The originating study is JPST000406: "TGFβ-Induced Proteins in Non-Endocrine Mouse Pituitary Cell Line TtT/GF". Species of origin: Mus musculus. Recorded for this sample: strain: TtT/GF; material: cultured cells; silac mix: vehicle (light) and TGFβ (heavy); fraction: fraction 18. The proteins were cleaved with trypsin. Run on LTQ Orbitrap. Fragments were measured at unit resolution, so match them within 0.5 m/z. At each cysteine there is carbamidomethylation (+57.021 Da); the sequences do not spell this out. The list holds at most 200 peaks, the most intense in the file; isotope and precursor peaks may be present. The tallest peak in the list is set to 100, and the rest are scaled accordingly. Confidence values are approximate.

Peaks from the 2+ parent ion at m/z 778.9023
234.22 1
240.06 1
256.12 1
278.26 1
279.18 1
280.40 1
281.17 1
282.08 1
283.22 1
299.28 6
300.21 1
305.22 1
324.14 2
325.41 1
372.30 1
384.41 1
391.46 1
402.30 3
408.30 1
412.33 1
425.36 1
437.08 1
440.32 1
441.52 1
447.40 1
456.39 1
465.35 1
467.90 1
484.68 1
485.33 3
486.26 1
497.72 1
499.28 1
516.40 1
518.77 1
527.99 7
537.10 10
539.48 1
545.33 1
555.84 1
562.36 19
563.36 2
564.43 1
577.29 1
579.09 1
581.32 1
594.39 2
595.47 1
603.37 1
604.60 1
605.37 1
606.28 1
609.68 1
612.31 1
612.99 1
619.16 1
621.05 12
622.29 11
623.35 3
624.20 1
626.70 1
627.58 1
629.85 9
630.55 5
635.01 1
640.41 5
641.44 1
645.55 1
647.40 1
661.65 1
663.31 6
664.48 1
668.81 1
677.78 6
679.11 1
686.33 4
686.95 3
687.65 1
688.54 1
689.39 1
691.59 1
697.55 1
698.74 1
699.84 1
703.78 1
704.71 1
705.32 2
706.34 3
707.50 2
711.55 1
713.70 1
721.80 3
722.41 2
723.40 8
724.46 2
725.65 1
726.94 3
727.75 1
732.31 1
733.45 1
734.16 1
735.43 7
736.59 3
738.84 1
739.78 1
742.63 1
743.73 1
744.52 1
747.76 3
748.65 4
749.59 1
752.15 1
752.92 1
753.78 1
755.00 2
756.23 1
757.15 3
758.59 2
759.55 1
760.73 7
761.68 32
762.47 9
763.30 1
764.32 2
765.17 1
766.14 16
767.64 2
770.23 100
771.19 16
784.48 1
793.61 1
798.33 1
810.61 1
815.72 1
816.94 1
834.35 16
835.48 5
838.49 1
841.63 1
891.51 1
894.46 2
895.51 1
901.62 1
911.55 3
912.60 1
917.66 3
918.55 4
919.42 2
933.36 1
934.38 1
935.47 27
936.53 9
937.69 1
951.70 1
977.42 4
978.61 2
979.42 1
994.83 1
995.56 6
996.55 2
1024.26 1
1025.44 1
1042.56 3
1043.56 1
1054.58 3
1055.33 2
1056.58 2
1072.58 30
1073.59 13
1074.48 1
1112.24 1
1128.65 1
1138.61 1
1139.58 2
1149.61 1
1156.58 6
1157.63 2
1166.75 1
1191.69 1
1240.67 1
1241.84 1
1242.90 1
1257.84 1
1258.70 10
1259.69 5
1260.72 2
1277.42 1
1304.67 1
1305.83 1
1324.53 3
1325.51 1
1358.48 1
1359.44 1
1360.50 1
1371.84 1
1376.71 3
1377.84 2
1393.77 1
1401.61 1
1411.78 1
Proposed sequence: NALWHTGNTPGQVR(+6) (confidence 99%)
Molecular formula: C61[13C]6H103N23O20; Backbone bonds with an ion: 7 of 13; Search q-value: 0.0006; Organism: Mus musculus; Residues the ladder does not order: N1-L3, G7-N8, P10-V13
Ions assigned: 299.28 = b(3) | 485.33 = b(4) | 486.26 = b(4) 13C | 537.10 = y(10)^2 | 562.36 = y(5) | 563.36 = y(5) 13C | 594.39 = a(5) | 621.05 = y(11)-H2O^2 | 622.29 = b(5) | 623.35 = b(5) 13C | 629.85 = y(11)^2 | 663.31 = y(6) | 664.48 = y(6) 13C | 705.32 = b(6)-H2O | 706.34 = b(6)-NH3 | 707.50 = b(6)-NH3 13C | 723.40 = b(6) | 724.46 = b(6) 13C | 770.23 = precursor-H2O^2 | 834.35 = y(8) | 835.48 = y(8) 13C | 894.46 = b(8) | 895.51 = b(8) 13C | 917.66 = y(9)-H2O | 918.55 = y(9)-NH3 | 919.42 = y(9)-NH3 13C | 935.47 = y(9) | 936.53 = y(9) 13C | 977.42 = b(9)-H2O | 995.56 = b(9) | 996.55 = b(9) 13C | 1054.58 = y(10)-H2O | 1072.58 = y(10) | 1073.59 = y(10) 13C | 1258.70 = y(11) | 1376.71 = b(13) | 1377.84 = b(13) 13C